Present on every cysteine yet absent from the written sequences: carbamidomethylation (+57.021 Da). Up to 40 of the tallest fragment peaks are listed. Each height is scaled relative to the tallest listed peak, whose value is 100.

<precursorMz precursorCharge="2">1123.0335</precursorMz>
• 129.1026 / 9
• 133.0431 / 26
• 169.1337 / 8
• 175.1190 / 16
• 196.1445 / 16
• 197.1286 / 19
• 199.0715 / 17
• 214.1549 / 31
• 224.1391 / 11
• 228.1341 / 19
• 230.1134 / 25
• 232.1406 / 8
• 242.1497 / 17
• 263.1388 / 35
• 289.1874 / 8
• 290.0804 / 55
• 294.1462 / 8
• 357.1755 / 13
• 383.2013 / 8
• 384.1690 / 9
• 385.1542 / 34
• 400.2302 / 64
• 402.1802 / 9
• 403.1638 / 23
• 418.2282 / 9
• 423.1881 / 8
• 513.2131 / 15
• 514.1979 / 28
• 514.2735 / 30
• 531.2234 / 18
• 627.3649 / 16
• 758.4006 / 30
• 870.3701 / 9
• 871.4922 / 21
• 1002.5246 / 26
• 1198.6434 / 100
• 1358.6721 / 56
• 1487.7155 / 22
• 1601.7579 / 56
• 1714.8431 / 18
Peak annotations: immonium C(cam) (133.04) | internal-PV-CO (169.13) | y1 (175.12) | internal-PV (197.13) | a2 (214.15) | b2-H2O (224.14) | internal-IN (228.13) | y2 (232.14) | b2 (242.15) | internal-CE (290.08) | internal-EIN (357.18) | y4-NH3 (383.20) | b3-H2O (384.17) | b3-NH3 (385.15) | y4 (400.23) | b3 (402.18) | internal-ICE (403.16) | b4-H2O (513.21) | b4-NH3 (514.20) | y5 (514.27) | b4 (531.22) | y7 (758.40) | b7-NH3 (870.37) | y9 (1002.52) | y11 (1198.64) | y12 (1358.67) | y13 (1487.72) | y14 (1601.76) | y15 (1714.84)
Proposed sequence: QICEINECPVMLMLNPAGR (very strong)
Molecular formula: C93H157N27O29S4
Matched intensity: 82%
Bonds covered: 13 of 18
Source protein: COP9 signalosome complex subunit 6 (LOC118262675, A0A2H1WXD9)
Organism: Spodoptera frugiperda
Precursor neutral mass: 2244.052 Da

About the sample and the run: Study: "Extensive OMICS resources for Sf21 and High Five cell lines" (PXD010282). Species listed for the study: Spodoptera frugiperda and Trichoplusia ni. Experimental condition: strain: Sf21; material: cells; extract: tryptic peptides, high pH reversed-phase prefractionated; method: MaxQuant Andromeda peak list, HCD FTMS. Protein cleavage by trypsin. Fragment peaks have been charge-reduced to 1+ wherever their charge could be determined.